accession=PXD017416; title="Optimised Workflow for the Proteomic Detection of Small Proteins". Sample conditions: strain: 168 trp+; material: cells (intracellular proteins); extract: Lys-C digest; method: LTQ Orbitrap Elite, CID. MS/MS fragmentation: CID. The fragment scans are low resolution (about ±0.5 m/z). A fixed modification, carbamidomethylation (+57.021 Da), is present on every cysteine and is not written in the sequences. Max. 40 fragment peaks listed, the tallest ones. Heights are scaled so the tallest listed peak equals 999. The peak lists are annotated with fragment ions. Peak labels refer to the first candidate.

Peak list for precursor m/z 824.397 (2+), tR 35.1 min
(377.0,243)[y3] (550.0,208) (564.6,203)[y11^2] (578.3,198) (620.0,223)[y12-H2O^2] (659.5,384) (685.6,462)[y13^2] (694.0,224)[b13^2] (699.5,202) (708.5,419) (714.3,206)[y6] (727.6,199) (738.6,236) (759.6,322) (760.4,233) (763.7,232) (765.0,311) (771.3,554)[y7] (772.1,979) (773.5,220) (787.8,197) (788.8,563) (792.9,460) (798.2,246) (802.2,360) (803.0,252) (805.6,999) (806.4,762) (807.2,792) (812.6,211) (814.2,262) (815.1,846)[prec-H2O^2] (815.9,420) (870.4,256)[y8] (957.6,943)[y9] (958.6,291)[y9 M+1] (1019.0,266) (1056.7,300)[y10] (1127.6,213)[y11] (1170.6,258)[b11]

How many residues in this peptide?
Its length is 15 residues.

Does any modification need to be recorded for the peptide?
No, none to report.

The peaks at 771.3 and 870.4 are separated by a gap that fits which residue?
The residue matching the gap of 99.1 is valine (V), residue mass 99.1.

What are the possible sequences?
YDLEAVSVGHVTDDK
Estimated probability: 99%

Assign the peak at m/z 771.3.
The peak at m/z 771.3 is the ion y7, which here means the last 7 residues (GHVTDDK), charge 1+.